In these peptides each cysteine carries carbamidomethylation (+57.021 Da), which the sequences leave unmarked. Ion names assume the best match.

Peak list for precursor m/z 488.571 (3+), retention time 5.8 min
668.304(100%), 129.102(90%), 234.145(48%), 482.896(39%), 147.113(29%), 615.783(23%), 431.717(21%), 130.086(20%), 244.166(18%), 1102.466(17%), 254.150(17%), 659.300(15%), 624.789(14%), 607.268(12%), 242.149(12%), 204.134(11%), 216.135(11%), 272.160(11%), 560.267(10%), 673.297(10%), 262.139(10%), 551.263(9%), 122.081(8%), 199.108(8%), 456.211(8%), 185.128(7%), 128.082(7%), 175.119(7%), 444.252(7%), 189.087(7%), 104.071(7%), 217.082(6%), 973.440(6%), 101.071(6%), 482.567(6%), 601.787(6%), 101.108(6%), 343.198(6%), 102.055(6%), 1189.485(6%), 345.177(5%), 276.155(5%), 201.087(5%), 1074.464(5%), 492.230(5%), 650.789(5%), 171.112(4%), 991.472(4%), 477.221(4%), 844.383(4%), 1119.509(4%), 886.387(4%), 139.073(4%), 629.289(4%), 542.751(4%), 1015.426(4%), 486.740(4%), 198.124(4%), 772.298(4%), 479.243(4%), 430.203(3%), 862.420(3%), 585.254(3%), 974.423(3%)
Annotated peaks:
147.113  y1 +K
234.145  y2 +S
492.230  y4 +EE
862.420  y7 +VRD
431.717  y7 2+
991.472  y8 +E
560.267  y9 2+ +Q
624.789  y10 2+ +E
668.304  y11 2+ +S
216.135  b2 +KS
345.177  b3 +E
486.740  b8 2+
551.263  b9 2+ +E
615.783  b10 2+ +E
659.300  b11 2+ +S
129.102  y1-H2O
130.086  y1-NH3
198.124  b2-H2O
199.108  b2-NH3
456.211  b4-NH3
585.254  b5-NH3
542.751  b9-NH3 2+
650.789  b11-NH3 2+
101.108  a1
482.567  prec-H2O 3+
482.896  prec-NH3 3+
189.087  int(SE-CO)
217.082  int(SE)
101.071  immonium Q
102.055  immonium E
Top hit: KSEQEVRDEESK
Conf.: confident
Monoisotopic mass: 1462.6900 Da | Intensity explained: 68% | Cleavages seen: 9 of 11 | Species: Marchantia polymorpha | Observed mass: 1462.691 Da

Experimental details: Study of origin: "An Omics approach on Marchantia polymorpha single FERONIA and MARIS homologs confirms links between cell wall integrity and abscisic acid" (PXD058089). Sample from Marchantia polymorpha. Experimental condition: run type: fraction series; material: thallus with rhizoids; pooled conditions: Tak-1, Tak-2, Mpfer-1, Mpmri-1; extract: strong cation exchange fractionation; fraction: SCX fraction 6. Proteins were subjected to digestion with trypsin. Acquired on Q Exactive Plus with HCD.